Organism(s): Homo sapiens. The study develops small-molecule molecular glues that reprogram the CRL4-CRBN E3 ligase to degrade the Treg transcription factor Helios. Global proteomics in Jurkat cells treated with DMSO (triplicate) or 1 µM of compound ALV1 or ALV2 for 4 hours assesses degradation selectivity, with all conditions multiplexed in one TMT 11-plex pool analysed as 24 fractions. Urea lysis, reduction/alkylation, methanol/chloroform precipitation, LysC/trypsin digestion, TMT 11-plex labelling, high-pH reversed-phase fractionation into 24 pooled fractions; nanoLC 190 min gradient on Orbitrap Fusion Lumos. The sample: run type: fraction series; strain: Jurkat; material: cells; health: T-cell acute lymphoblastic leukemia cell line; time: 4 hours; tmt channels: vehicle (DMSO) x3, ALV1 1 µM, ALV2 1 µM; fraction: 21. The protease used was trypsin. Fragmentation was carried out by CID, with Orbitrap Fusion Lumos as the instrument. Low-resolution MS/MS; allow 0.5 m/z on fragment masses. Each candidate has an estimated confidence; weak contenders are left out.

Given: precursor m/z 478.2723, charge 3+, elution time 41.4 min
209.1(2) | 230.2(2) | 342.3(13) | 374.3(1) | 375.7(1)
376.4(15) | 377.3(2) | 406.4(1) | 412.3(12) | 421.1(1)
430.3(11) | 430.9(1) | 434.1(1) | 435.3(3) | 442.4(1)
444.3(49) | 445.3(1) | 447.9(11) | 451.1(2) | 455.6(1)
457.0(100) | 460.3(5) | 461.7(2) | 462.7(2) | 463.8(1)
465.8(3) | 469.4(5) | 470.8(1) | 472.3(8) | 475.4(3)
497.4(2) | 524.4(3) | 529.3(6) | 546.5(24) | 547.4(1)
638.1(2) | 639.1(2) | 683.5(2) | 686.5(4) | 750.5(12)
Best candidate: [TMT6plex]-M[Oxidation]FPEHAVK[TMT6plex] [very high, 99%]
Mods: a TMT 6/10/11-plex tag on the N-terminus, oxidation on M1 and a TMT 6/10/11-plex tag on K8
Monoisotopic mass: 1431.7950 Da
Mass error: +0.0 ppm
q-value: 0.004
Organism: Homo sapiens
Neutral mass: 1431.795 Da
Cleavage: one end was not made by the enzyme
Assigned peaks:
ion	m/z
b5++	444.3
y3	546.5
y1	376.4
y4++	342.3
b4	750.5
p-H2O+++	472.3
b5-H2O++	435.3
y2	475.4
b2	524.4
y4	683.5
y3 iso1	547.4